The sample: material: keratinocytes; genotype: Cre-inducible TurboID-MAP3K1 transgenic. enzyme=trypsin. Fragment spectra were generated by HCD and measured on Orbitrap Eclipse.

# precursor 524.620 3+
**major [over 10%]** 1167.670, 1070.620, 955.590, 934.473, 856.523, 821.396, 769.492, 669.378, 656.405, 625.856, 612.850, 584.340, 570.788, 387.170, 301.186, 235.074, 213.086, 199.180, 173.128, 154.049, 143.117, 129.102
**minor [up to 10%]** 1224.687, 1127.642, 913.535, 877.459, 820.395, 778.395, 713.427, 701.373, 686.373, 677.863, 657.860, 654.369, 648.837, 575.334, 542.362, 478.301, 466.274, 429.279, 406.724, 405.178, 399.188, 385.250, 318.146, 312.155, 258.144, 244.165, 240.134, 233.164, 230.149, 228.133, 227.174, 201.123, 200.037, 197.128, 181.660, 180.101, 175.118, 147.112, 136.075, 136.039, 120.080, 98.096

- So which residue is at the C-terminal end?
  Lysine, K.

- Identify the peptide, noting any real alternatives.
  [+57.0215]-ISM[+15.9949]PDVSLNLKGPK 0.85

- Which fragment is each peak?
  {"147.112": "y1", "244.165": "y2", "301.186": "y3", "429.279": "y4", "542.362": "y5", "656.405": "y6", "769.492": "y7", "385.250": "y7(2+)", "856.523": "y8", "955.590": "y9", "478.301": "y9(2+)", "1070.620": "y10", "1167.670": "y11", "584.340": "y11(2+)", "657.860": "y12(2+)", "701.373": "y13(2+)", "258.144": "b2", "405.178": "b3", "129.102": "y1-H2O", "575.334": "y11-H2O(2+)", "625.856": "y12-CH4SO(2+)", "669.378": "y13-CH4SO(2+)", "240.134": "b2-H2O", "387.170": "b3-H2O", "143.117": "a1", "230.149": "a2", "173.128": "int. SL-CO", "201.123": "int. SL", "213.086": "int. PD", "228.133": "int. LN", "235.074": "int. SM[+15.9949]", "312.155": "int. PDV", "399.188": "int. PDVS"}

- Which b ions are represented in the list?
  b2 and b3.

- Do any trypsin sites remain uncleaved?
  1, on the C-terminal side of K11.

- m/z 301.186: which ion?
  m/z 301.186 = y3; the last 3 residues (GPK), charge 1+.

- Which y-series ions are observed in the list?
  y1, y2, y3, y4, y5, y6, y7, y8, y9, y10, y11, y12 and y13.